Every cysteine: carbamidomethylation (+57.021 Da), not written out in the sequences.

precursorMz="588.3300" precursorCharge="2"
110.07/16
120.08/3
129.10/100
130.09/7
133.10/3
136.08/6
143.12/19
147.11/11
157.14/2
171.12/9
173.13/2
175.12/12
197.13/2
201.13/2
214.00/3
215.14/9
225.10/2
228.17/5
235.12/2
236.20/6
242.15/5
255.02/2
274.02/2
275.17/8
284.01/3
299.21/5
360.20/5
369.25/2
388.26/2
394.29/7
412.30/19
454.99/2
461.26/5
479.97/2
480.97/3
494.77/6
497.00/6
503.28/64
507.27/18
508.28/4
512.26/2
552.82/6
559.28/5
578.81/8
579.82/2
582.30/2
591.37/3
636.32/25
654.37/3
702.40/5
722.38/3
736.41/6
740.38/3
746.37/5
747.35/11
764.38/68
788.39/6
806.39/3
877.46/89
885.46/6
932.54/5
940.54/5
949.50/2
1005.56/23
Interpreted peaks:
- y1 +R, 175.12
- y3 +NA, 360.20
- y4 +F, 507.27
- y5 +E, 636.32
- y6 +Q, 764.38
- y7 +L, 877.46
- y8 +K, 1005.56
- y8^2, 503.28
- b1 +[+42.0106]-K, 171.12
- b2 +K, 299.21
- b3 +L, 412.30
- y6-H2O, 746.37
- y6-NH3, 747.35
- y8-NH3^2, 494.77
- b3-H2O, 394.29
- a1, 143.12
- prec-NH3^2, 579.82
- internal-LQ, 242.15
- imm. F, 120.08
Shortlist:
#1 [+42.0106]-KKLQEFNAR 0.90
Elemental formula: C52H86N16O15 | Calculated mass: 1174.6459 Da | Matched intensity: 58% | Backbone bonds with an ion: 7 of 8 | Source protein: Calcium/calmodulin-dependent protein kinase type IV (CAMK4, Q16566) | Position in protein: 315-323 | Organism: Homo sapiens | Measured neutral mass: 1174.645 Da | Residues whose order the peaks leave open: N7-A8

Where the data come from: The sample analysed here came from Homo sapiens. Peptide fragmentation: HCD.